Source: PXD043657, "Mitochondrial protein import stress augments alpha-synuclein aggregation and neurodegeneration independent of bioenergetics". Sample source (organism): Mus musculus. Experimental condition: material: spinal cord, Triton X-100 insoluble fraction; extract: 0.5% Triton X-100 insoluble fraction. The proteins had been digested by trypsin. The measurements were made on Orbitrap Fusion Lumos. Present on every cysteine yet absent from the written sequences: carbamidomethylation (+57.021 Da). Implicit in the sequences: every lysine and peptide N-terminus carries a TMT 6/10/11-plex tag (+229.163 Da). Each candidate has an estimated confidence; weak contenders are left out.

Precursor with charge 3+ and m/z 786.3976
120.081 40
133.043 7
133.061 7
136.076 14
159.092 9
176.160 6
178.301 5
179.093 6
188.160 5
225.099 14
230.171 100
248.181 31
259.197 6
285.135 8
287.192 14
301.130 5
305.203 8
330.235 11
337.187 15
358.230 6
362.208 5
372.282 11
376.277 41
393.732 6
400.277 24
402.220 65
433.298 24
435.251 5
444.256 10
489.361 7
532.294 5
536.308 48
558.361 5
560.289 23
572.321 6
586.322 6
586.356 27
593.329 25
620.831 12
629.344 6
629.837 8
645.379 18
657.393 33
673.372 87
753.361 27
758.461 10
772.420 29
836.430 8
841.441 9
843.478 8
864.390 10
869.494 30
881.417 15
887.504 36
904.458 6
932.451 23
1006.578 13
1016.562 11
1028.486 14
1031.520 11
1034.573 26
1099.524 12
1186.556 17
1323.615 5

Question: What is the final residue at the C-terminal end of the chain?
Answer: K = lysine.

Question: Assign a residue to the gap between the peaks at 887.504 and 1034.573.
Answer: Gap of 147.069 observed, consistent with residue mass 147.068 for phenylalanine (F).

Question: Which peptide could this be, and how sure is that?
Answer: GN[+0.9840]GTLITFHSAFQCCGK, 0.99

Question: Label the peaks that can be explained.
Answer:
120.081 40 immonium F
133.043 7 immonium C(cam)
133.061 7 ?
136.076 14 ?
159.092 9 ?
176.160 6 ?
178.301 5 ?
179.093 6 ?
188.160 5 ?
225.099 14 internal HS
230.171 100 tag ion
248.181 31 ?
259.197 6 a(1)
285.135 8 internal FH
287.192 14 b(1)
301.130 5 ?
305.203 8 ?
330.235 11 ?
337.187 15 ?
358.230 6 ?
362.208 5 internal ITF
372.282 11 ?
376.277 41 y(1)
393.732 6 ?
400.277 24 ?
402.220 65 b(2)
433.298 24 y(2)
435.251 5 ?
444.256 10 ?
489.361 7 ?
532.294 5 a(4)
536.308 48 ?
558.361 5 ?
560.289 23 b(4)
572.321 6 ?
586.322 6 b(9)(2+)
586.356 27 ?
593.329 25 y(3)
620.831 12 b(10)-18(2+)
629.344 6 ?
629.837 8 b(10)(2+)
645.379 18 a(5)
657.393 33 ?
673.372 87 b(5)
753.361 27 y(4)
758.461 10 ?
772.420 29 ?
836.430 8 ?
841.441 9 ?
843.478 8 ?
864.390 10 y(5)-17
869.494 30 b(7)-18
881.417 15 y(5)
887.504 36 b(7)
904.458 6 ?
932.451 23 ?
1006.578 13 a(8)
1016.562 11 b(8)-18
1028.486 14 y(6)
1031.520 11 ?
1034.573 26 b(8)
1099.524 12 y(7)
1186.556 17 y(8)
1323.615 5 y(9)

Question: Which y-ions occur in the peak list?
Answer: y1, y2, y3, y4, y5, y6, y7, y8 and y9.

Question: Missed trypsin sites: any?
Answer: There are none.

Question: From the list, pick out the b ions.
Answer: b1, b2, b4, b5, b7, b8, b9 and b10.